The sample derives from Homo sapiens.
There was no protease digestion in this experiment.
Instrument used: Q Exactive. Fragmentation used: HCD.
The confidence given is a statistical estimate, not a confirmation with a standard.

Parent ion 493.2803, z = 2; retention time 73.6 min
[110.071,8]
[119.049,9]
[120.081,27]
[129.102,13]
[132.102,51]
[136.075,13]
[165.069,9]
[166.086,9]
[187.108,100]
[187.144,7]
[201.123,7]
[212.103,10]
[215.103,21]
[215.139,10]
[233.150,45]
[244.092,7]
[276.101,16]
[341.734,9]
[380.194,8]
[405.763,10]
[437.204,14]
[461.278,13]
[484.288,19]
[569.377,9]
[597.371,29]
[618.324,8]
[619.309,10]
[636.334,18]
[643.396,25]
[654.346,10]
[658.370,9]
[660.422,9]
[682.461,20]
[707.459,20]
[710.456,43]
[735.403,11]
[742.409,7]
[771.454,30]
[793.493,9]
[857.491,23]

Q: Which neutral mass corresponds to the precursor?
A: Take the m/z, subtract 1.00728, multiply what remains by 2, and you get 984.546 Da.

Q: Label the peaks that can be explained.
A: 132.102 (y1); 215.139 (y2-H2O); 233.150 (y2); 437.204 (b4-NH3); 636.334 (b6-H2O); 654.346 (b6); 735.403 (b7-H2O); 857.491 (y8)

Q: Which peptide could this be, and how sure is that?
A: QPIDVTVTL
Estimated probability: 99%